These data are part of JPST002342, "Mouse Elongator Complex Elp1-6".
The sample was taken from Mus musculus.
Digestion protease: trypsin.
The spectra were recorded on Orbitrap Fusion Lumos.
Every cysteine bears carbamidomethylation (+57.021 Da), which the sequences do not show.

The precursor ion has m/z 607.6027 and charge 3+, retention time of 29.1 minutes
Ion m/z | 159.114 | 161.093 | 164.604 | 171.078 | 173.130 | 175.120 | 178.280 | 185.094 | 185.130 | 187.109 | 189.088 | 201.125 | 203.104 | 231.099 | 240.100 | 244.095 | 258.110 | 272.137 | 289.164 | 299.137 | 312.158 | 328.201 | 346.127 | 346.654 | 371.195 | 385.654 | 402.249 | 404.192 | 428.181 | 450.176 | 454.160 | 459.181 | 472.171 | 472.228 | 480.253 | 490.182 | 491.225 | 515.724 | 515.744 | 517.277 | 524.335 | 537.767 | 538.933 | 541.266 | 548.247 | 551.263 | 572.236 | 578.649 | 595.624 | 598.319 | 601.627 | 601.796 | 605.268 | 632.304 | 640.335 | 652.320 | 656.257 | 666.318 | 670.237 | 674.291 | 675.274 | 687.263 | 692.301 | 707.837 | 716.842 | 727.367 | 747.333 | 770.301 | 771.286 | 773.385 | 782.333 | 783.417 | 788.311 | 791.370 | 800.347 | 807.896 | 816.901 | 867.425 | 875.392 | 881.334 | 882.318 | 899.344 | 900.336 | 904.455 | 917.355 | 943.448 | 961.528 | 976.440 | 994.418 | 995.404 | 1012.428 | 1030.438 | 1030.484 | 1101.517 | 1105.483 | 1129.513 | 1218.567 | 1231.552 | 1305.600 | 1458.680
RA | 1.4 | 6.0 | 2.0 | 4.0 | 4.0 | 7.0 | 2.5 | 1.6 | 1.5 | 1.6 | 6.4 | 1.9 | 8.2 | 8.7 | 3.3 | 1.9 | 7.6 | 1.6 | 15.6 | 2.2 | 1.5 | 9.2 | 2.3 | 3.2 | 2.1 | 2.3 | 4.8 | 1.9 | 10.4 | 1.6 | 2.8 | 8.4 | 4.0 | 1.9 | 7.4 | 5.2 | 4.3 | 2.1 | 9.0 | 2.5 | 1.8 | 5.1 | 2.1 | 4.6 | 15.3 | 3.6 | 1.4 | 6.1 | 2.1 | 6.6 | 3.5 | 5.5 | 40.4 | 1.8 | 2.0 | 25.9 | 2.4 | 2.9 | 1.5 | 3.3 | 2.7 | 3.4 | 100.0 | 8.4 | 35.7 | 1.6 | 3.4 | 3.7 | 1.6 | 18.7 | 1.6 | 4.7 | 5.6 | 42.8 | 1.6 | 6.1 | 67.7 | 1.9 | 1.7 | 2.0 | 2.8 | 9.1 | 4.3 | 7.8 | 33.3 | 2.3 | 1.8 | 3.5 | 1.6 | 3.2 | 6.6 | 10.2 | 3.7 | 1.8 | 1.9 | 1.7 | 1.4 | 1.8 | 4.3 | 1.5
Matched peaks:
* 175.12 = y1 +R
* 289.16 = y2 +N
* 404.19 = y3 +D
* 491.23 = y4 +S
* 548.25 = y5 +G
* 605.27 = y6 +G
* 692.30 = y7 +S
* 346.65 = y7++
* 791.37 = y8 +V
* 904.46 = y9 +L
* 666.32 = y13++
* 231.10 = b2 +TE
* 346.13 = b3 +D
* 490.18 = b5 +GS
* 788.31 = b8 +PSN
* 917.36 = b9 +E
* 1030.44 = b10 +L
* 1129.51 = b11 +V
* 272.14 = y2-NH3
* 674.29 = y7-H2O
* 675.27 = y7-NH3
* 472.17 = b5-H2O
* 656.26 = b7-H2O
* 770.30 = b8-H2O
* 771.29 = b8-NH3
* 899.34 = b9-H2O
* 900.34 = b9-NH3
* 1012.43 = b10-H2O
* 203.10 = a2
* 1101.52 = a11
* 159.11 = internal-VS-CO
* 185.09 = internal-SP
* 187.11 = internal-VS
* 244.10 = internal-NE
* 299.14 = internal-PSN
* 428.18 = internal-PSNE
* 541.27 = internal-PSNEL
* 640.34 = internal-PSNELV
Best match: TEDGSPSNELVSGGSDNR 99%
Modified residues: none
Chemical formula: C70H113N23O34
Calculated mass: 1819.7820 Da
Precursor error: +2.3 ppm
Measured neutral mass: 1819.786 Da